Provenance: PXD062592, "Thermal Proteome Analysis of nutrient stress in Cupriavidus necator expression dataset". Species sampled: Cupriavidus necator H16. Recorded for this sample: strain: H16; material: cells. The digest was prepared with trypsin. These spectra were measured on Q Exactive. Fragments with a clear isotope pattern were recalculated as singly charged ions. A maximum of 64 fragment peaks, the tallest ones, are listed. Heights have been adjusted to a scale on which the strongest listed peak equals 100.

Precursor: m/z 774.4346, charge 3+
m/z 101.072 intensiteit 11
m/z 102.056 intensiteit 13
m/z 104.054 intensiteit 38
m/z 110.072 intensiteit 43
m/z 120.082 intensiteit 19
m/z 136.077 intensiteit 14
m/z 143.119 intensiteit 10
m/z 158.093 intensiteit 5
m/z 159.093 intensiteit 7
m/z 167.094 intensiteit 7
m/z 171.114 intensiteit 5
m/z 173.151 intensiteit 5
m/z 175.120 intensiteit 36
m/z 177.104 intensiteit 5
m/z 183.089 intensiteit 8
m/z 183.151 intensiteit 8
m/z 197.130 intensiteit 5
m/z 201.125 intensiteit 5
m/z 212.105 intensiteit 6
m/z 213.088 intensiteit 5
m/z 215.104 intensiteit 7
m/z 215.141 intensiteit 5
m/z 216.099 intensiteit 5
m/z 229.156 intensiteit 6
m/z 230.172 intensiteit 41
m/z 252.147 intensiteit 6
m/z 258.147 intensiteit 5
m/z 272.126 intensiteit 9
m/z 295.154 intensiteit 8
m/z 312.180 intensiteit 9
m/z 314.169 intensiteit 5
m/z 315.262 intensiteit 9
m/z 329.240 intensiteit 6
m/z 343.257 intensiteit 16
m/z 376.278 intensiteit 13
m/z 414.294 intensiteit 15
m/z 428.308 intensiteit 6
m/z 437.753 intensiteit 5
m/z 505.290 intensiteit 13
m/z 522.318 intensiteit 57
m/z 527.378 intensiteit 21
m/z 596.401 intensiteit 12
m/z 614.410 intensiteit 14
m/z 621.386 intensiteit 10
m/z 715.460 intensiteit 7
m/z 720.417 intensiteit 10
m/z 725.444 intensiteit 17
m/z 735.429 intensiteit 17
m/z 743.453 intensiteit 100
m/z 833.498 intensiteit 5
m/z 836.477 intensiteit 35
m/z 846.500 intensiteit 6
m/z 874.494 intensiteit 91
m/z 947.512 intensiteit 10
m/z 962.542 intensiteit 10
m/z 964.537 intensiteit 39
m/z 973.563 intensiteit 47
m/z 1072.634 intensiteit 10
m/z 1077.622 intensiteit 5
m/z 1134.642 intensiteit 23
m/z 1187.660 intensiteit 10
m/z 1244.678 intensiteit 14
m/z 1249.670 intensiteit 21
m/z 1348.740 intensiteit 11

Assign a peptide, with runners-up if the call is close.
1. (+229.16)-IALSEMVVDGIQTNVPLHR: 0.99

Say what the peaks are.
y1	175.120
y2	312.180
y4	522.318
y5	621.386
y6	735.429
y7	836.477
y8	964.537
y9	1077.622
y10	1134.642
y11	1249.670
y12	1348.740
b1	343.257
b2	414.294
b3	527.378
b4	614.410
b5	743.453
b6	874.494
b7	973.563
b8	1072.634
b9	1187.660
b10	1244.678
y1-17	158.093
y2-17	295.154
y4-17	505.290
y8-17	947.512
b4-18	596.401
b5-18	725.444
a1	315.262
a5	715.460
a6	846.500
internal-GI-28	143.119
internal-GI	171.114
internal-VP	197.130
internal-LS	201.125
internal-VD	215.104
internal-TN	216.099
internal-VDG	272.126
Imm-Q	101.072
Imm-E	102.056
Imm-M	104.054
Imm-H	110.072
whole tag	230.172

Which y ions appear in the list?
y1, y2, y4, y5, y6, y7, y8, y9, y10, y11 and y12.

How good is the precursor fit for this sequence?
From the calculated m/z, 774.4331, an error of +1.9 ppm follows.

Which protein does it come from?
Biotin carboxylase (accC2, Q0K6X4), residues 404 to 422.